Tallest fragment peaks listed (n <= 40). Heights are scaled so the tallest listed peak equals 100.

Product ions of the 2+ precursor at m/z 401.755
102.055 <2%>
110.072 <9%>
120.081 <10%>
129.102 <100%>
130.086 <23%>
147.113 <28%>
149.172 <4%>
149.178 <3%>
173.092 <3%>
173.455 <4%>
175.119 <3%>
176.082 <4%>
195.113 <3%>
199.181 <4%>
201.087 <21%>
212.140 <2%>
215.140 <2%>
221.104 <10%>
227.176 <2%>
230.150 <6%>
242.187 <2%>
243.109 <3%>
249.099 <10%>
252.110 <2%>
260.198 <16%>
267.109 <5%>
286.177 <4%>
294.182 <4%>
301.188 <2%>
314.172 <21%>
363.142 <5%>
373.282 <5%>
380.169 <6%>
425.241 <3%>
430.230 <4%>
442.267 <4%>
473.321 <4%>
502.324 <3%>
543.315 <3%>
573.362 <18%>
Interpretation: TKAEIIK - possible; else TKAEILK - possible
Annotation (top candidate): 147.113 is y1 +K, 260.198 is y2 +I, 373.282 is y3 +I, 502.324 is y4 +E, 573.362 is y5 +A, 230.150 is b2 +TK, 301.188 is b3 +A, 430.230 is b4 +E, 543.315 is b5 +I, 129.102 is y1-H2O, 130.086 is y1-NH3, 242.187 is y2-H2O, 212.140 is b2-H2O, 314.172 is int AEI, 442.267 is int KAEI, 102.055 is immonium E

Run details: The sample was sourced from Fusobacterium nucleatum subsp. nucleatum ATCC 23726. Experimental condition: strain: ATCC 23726; material: cells; genome: NZ_CP028109.1. The sample was digested using trypsin. Spectra from Orbitrap Fusion, fragmentation method HCD.